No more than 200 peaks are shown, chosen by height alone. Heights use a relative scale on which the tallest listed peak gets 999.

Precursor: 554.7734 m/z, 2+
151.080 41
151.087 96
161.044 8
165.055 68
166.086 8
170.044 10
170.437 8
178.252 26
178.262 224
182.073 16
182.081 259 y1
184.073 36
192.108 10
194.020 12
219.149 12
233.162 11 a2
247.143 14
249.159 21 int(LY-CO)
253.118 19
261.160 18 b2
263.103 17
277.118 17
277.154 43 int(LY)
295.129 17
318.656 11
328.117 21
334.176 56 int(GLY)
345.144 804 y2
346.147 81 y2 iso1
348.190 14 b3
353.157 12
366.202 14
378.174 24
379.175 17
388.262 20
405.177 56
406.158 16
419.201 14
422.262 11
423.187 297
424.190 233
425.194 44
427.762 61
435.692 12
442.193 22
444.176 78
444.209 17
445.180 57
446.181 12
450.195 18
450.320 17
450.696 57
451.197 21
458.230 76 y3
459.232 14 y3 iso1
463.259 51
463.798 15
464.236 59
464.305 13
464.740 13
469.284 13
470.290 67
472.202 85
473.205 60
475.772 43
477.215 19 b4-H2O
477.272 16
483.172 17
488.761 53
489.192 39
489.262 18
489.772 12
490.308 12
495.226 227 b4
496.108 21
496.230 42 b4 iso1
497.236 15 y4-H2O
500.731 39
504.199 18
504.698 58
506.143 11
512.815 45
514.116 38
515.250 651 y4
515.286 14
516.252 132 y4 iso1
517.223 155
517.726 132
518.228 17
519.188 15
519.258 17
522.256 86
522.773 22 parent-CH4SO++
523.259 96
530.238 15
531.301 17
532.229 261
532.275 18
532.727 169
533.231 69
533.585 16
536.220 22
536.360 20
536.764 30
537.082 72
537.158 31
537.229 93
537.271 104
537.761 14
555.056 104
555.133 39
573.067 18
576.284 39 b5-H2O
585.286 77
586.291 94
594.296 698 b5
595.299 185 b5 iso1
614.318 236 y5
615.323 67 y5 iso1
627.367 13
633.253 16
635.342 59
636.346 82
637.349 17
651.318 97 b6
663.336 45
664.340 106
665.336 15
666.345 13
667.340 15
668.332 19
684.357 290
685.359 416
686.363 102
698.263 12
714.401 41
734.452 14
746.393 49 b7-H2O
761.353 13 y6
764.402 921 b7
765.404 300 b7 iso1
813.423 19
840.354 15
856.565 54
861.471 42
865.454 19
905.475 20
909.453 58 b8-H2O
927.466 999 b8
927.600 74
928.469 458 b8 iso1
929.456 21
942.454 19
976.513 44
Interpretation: IFSM(+15.99)VGLYY, 99%
Elemental formula: C54H77N9O14S | Matched intensity: 52% | Cleavages seen: 7 of 8 | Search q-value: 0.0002 | Precursor neutral mass: 1107.532 Da | Order not fixed by the main ion series: I1-F2

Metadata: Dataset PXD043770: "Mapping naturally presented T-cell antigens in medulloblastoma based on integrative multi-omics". The sample is from Homo sapiens. Experimental condition: material: brain tumor tissue; clinical group: medulloblastoma; extract: HLA class I immunoprecipitation (W6/32). Measurement was carried out with no protease digestion. Data were collected with CID fragmentation on Orbitrap Fusion Lumos.